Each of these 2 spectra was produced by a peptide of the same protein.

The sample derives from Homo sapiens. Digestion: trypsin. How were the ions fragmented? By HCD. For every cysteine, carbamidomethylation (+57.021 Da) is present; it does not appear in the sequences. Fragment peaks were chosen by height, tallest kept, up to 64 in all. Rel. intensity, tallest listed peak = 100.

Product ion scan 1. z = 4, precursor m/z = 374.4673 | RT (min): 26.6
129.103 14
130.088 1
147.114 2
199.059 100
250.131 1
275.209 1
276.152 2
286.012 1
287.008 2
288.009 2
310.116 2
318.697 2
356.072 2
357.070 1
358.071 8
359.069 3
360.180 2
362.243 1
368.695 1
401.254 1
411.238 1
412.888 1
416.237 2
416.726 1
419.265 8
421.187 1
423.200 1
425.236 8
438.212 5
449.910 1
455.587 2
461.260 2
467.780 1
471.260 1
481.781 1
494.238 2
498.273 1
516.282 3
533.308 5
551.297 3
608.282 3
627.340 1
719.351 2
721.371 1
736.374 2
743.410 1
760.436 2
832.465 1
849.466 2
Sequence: IKDGHLANLNGSKK [almost certain]
Peak labels:
y1	147.114
y2	275.209
y3	362.243
y4	419.265
y5	533.308
y7	760.436
y8²⁺	416.237
y12²⁺	627.340
y13³⁺	461.260
b5	551.297
b5²⁺	276.152
b8	849.466
b8²⁺	425.236
b9²⁺	481.781
y1-H2O	129.103
y1-NH3	130.088
y4-H2O	401.254
y5-NH3	516.282
y7-NH3	743.410
b8-NH3²⁺	416.726
DGH internal	310.116
DGHL internal	423.200
KDGH internal	438.212

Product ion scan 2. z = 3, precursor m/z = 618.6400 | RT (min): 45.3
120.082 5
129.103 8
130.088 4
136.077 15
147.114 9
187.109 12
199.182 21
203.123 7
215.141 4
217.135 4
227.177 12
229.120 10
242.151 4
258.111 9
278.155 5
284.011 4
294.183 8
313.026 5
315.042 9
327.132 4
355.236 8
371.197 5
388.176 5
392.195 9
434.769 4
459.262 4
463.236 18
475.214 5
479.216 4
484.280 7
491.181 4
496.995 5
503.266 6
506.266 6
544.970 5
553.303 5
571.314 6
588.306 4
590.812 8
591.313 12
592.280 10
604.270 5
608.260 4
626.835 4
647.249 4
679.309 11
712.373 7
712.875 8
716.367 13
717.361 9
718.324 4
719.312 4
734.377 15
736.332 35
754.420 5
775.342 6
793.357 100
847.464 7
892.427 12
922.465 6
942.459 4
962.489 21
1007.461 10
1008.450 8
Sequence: ILQESYLDVGGSEANMK [almost certain]
Peak labels:
y1	147.114
y2	278.155
y3	392.195
y4	463.236
y5	592.280
y6	679.309
y7	736.332
y8	793.357
y9	892.427
y10	1007.461
b2	227.177
b3	355.236
b4	484.280
b5	571.314
b6	734.377
b7	847.464
b8	962.489
y1-H2O	129.103
y1-NH3	130.088
y7-H2O	718.324
y7-NH3	719.312
y8-H2O	775.342
y8-H2O²⁺	388.176
b5-H2O	553.303
b6-H2O	716.367
a2	199.182
LD internal	229.120
LQ internal	242.151
QE internal	258.111
LQE internal	371.197
SYLD internal	479.216
imm Y	136.077

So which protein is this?
Transcription termination factor 2, mitochondrial (MTERF2, Q49AM1).

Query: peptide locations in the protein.
ILQESYLDVGGSEANMK (190-206), IKDGHLANLNGSKK (344-357).

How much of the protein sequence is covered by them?
31 of 385 residues (8%).